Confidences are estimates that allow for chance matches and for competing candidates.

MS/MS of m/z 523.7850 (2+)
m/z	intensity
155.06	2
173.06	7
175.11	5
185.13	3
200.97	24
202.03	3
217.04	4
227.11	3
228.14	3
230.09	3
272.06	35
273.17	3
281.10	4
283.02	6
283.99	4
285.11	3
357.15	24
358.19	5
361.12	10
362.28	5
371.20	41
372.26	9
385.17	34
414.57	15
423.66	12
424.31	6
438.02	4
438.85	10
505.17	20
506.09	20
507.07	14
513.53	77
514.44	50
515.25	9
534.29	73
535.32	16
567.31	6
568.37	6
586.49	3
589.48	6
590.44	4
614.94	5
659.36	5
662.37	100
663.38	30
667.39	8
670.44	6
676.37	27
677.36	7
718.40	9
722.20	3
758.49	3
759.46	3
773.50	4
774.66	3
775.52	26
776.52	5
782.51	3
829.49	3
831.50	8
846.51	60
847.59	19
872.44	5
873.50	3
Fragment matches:
175.11	y(1)
371.20	y(3)
534.29	y(4)
662.37	y(5)
775.52	y(6)
846.51	y(7)
423.66	y(7)++
200.97	b(2)
272.06	b(3)
385.17	b(4)
676.37	b(6)
773.50	b(7)
872.44	b(8)
758.49	y(6)-NH3
829.49	y(7)-NH3
659.36	b(6)-NH3
173.06	a(2)
372.26	y(3) iso1
535.32	y(4) iso1
663.38	y(5) iso1
677.36	b(6) iso1
776.52	y(6) iso1
847.59	y(7) iso1
873.50	b(8) iso1
Best match: AEAIQYPVR, probability 0.99
Chemical formula: C47H75N13O14
Precursor error: -0.2 ppm
Bonds covered: 7 of 8
Neutral mass: 1045.555 Da

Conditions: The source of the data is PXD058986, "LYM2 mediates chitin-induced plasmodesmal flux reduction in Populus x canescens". Taxon: Populus tremula x Populus alba. Leaf extract chitin magnetic-bead pull-down, SDS-PAGE, excised gel region in-gel trypsin digest, C18 stage tip; nanoLC on Acclaim PepMap RSLC, Orbitrap Velos Pro, data-dependent top15 CID in ion trap (MaxQuant peak lists). Proteins were cut into peptides with trypsin. What were the spectra measured on? LTQ Orbitrap Velos. Fragment masses are of low resolution, good to about 0.5 m/z.